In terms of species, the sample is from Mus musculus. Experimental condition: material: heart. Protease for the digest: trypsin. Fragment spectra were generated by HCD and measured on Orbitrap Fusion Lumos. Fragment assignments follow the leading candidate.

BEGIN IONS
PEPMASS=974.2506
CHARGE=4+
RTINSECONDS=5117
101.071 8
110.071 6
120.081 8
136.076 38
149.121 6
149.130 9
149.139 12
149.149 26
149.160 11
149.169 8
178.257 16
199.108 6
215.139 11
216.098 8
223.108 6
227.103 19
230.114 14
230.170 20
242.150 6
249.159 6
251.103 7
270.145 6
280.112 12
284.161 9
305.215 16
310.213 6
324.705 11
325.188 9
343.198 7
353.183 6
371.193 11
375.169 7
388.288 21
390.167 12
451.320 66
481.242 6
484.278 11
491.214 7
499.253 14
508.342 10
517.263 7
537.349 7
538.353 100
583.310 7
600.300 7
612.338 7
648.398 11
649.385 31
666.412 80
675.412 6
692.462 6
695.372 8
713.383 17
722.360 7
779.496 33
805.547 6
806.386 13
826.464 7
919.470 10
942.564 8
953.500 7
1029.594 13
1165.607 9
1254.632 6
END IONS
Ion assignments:
451.32	y1
538.35	y2
666.41	y3
779.50	y4
942.56	y5
1029.59	y6
215.14	b2
343.20	b3
517.26	b5
648.40	y3-H2O
649.39	y3-NH3
324.71	y3-H2O++
325.19	b3-H2O
499.25	b5-H2O
612.34	b6-H2O
713.38	b7-H2O
826.46	b8-H2O
199.11	int. PE-CO
216.10	int. QS
223.11	int. SY-CO
227.10	int. PE
230.11	int. TQ
242.15	int. IQ
251.10	int. SY
375.17	int. TIC[Carbamidomethyl]
390.17	int. PEY
491.21	int. PEYT
675.41	int. GANK[TMTpro]
101.07	Q immonium
120.08	F immonium
136.08	Y immonium
305.22	intact tag
Putative peptide: ITQSSLTIC[Carbamidomethyl]FPEYTGANK[TMTpro]YDEAASYIQSK[TMTpro]
Reliability: 0.90
Modified residues: carbamidomethylation on C9, a TMTpro tag on K18 and a TMTpro tag on K29
Monoisotopic mass: 3892.9690 Da
Matched intensity: 66%
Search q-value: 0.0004
Organism: Mus musculus
Observed mass: 3892.973 Da
Residues whose order the peaks leave open: I1-T2, L6-A23